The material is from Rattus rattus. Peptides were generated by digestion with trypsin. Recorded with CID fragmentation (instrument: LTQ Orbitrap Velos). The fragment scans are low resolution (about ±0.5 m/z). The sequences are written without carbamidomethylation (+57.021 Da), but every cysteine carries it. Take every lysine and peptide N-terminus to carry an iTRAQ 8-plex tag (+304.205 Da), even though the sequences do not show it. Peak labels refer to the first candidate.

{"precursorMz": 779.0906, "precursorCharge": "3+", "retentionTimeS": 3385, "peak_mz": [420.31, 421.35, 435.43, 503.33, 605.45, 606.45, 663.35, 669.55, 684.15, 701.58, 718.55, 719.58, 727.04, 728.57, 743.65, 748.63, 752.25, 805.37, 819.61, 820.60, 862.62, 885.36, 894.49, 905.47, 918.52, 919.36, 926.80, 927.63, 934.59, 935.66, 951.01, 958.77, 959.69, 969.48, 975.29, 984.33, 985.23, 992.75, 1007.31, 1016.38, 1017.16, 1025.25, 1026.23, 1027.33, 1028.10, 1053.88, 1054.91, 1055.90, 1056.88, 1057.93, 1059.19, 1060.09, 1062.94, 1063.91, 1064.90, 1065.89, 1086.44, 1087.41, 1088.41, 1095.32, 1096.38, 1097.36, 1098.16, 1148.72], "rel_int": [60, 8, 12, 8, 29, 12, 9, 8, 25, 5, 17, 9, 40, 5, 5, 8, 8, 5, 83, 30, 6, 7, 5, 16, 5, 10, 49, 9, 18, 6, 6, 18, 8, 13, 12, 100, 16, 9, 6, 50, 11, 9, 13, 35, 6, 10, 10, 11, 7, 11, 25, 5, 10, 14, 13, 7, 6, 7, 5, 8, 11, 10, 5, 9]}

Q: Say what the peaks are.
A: y3+ 435.43; y5+ 605.45; y6+ 718.55; y7+ 819.61; y8+ 934.59; y9++ 684.15; y10++ 748.63; y13++ 958.77; b1+ 420.31; b5+ 969.48; b10++ 894.49; b11++ 951.01; b1+ isotope 421.35; y5+ isotope 606.45; y6+ isotope 719.58; y7+ isotope 820.60; y8+ isotope 935.66

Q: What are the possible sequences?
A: DM(+15.99)CLEKDTLGLFLR 0.99

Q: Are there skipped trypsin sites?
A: The number of missed sites is 1: after K6.